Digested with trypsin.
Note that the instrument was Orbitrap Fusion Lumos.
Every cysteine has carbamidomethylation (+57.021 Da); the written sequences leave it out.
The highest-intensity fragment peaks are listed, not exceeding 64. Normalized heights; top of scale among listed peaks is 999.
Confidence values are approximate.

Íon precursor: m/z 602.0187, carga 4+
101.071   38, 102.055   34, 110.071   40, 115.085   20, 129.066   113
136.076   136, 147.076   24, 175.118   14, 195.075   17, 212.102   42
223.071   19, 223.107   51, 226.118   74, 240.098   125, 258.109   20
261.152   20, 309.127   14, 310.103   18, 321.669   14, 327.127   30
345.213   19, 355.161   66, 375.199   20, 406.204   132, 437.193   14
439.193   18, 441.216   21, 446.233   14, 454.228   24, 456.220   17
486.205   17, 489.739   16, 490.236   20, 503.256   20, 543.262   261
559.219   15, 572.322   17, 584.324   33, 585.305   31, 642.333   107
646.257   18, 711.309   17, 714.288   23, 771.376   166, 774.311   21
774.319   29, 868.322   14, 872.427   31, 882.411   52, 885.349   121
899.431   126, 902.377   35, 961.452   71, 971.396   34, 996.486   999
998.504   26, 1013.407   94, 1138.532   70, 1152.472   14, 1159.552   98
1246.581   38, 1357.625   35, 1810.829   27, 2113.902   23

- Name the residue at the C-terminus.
  It is arginine (R).

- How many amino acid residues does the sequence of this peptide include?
  Residue count: 21.

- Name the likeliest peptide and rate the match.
  EQSSYHGNQQSYPQEVHGSSR (confident)

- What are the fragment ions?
  101.07 is Imm-Q, 102.06 is a1, 110.07 is Imm-H, 136.08 is Imm-Y, 175.12 is y1, 226.12 is internal PQ, 240.10 is b2-18, 258.11 is b2, 321.67 is y6^2, 327.13 is b3-18, 355.16 is internal PQE, 406.20 is y4, 441.22 is y8-18^2, 454.23 is internal PQEV, 489.74 is y9-18^2, 490.24 is y9-17^2, 543.26 is y5, 642.33 is y6, 714.29 is b6-18, 771.38 is y7, 882.41 is y8-17, 885.35 is b8-18, 899.43 is y8, 996.49 is y9, 1013.41 is b9-18, 1159.55 is y10, 1246.58 is y11, 1357.63 is y12-17, 1810.83 is y16